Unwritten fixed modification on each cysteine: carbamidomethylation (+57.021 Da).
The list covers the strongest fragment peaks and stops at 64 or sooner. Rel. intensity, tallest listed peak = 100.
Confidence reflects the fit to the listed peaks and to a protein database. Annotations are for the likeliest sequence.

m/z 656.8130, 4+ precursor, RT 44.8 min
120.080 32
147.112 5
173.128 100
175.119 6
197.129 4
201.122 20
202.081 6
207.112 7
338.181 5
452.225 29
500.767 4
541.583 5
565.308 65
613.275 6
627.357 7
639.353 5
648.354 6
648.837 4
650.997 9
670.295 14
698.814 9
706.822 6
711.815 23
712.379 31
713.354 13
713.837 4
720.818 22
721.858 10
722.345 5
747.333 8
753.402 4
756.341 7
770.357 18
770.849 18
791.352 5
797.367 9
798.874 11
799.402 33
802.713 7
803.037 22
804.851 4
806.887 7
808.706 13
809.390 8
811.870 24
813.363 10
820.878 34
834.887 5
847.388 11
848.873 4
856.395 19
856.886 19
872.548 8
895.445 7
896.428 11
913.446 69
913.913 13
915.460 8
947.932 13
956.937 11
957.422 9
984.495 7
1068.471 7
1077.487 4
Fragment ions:
ion	m/z
y1 +R	175.119
y2 +Y	338.181
y3 +N	452.225
y4 +L	565.308
y5 +F	712.379
y6 +S	799.402
y7 +N	913.446
y8 +A	984.495
y21+++	808.706
b2 +SI	201.122
b14++	770.357
b15++ +T	820.878
b16++ +A	856.395
b18++ +NS	956.937
y7-H2O	895.445
y7-NH3	896.428
y12-NH3++	720.818
y15-NH3++	913.913
y18-NH3++	1068.471
b15-H2O++	811.870
b16-H2O++	847.388
b18-H2O++	947.932
a2	173.128
internal NS	202.081
imm(F)	120.080
Top candidate: SIGTLTAHDRDEENTANSFLNYR (confidence 0.90)
Modifications: none
Molecular formula: C110H170N34O41
Calculated mass: 2623.2263 Da
Error: -1.3 ppm
Share of listed intensity explained: 65%
Cleavage: one end was not made by the enzyme
Order not shown by the fragments: S1-I2, G3-N14

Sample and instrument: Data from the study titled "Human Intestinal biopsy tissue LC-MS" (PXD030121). Organism of origin: Homo sapiens. Sample details: material: colon biopsy tissue; clinical group: severe ulcerative colitis; treatment: none (no infliximab history). Enzymatic digestion was performed using trypsin. MS instrument: Orbitrap Exploris 480 | fragmentation: HCD.